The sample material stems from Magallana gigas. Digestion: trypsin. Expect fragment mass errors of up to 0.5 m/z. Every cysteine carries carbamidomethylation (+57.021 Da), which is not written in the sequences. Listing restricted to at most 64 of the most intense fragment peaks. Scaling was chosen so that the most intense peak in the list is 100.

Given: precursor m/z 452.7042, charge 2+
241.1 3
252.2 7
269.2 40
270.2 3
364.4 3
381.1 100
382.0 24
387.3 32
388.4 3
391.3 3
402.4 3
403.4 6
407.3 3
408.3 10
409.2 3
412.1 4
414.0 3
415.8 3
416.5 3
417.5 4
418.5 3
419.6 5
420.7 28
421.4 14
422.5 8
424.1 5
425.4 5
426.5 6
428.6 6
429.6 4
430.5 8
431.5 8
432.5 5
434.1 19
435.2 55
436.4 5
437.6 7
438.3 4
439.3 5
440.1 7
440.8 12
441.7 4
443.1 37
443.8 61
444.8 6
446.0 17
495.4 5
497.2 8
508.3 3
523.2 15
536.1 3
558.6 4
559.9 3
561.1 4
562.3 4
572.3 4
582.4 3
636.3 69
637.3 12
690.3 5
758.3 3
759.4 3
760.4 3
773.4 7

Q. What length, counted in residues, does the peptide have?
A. Number of residues: 7.

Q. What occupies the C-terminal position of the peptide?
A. K = lysine.

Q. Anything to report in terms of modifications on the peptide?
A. Yes; oxidation on M5.

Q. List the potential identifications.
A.
1. MHLDM[Oxidation]NK: 99%

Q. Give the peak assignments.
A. y3 at 408.3, y4 at 523.2, y5 at 636.3, y6 at 773.4, y6(2+) at 387.3, b2 at 269.2, b4 at 497.2, b6 at 758.3, a2 at 241.1, parent-18(2+) at 443.8, y3+i at 409.2, y5+i at 637.3

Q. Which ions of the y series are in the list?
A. y3, y4, y5 and y6.